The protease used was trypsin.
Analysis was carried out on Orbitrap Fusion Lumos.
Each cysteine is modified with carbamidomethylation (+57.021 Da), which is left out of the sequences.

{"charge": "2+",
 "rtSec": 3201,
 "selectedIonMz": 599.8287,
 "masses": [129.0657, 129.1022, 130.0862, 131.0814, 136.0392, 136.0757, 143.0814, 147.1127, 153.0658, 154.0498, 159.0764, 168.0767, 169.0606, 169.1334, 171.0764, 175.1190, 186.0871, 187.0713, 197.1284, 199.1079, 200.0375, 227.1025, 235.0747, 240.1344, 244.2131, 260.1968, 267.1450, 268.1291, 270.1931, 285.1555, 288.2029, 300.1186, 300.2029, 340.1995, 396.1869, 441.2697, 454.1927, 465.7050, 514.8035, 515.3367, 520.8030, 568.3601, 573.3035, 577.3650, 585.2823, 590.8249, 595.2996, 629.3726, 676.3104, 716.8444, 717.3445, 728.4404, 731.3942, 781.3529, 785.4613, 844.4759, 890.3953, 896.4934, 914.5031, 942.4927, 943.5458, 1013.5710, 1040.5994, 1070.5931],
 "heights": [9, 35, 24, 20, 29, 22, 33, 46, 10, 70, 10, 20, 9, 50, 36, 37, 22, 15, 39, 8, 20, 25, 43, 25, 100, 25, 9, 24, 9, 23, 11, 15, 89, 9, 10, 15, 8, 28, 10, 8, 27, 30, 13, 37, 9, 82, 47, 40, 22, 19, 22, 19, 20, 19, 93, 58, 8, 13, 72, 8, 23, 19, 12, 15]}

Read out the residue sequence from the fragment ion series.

The precursor at m/z 599.8287, charge 2+, has a neutral mass of 1197.643 Da.

y series | from C-terminus | start H2O + H+ (19.018):
y1 175.1190: +156.1012 = R
y2 288.2029: +113.0839 = L/I
y 629.3726: +341.1697 = an unread stretch
y 728.4404: +99.0678 = V
y 785.4613: +57.0209 = G
y 914.5031: +129.0418 = E
y 1013.5710: +99.0679 = V
y 1070.5931: +57.0221 = G
Step from the last y ion to MH+: 128.06 = Q

b series | from N-terminus | start H+ (1.007):
b2 186.0871: +185.0798 = a gap that may be A + N, or G + Q (this step gives no order)
b3 285.1555: +99.0684 = V

Partial sequence: QGVEGV(341.1697 Da)LR. Each L may be isoleucine.

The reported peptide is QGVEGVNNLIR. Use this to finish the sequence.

341.1697 Da is NNL, whose residues add up to 341.170.
Calculated mass 1197.647 Da; observed 1197.643 Da.

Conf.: 0.99
Assigned peaks: 785.4613 y7, 590.8249 parent-18^2, 914.5031 y8, 629.3726 y5, 175.1190 y1, 268.1291 b3-17, 285.1555 b3, 186.0871 b2, 168.0767 b2-18, 781.3529 b8-17, 1013.5710 y9, 728.4404 y6, 1070.5931 y10, 896.4934 y8-18, 288.2029 y2, 396.1869 b4-18, 270.1931 y2-18, 169.0606 b2-17, 267.1450 b3-18, 454.1927 b5-17
Probably co-isolated: SAPVIENVEIK/2 at m/z 599.84, with 147.1127 y1, 159.0764 b2, 260.1968 y2, 731.3942 y6, 844.4759 y7, 943.5458 y8, 1040.5994 y9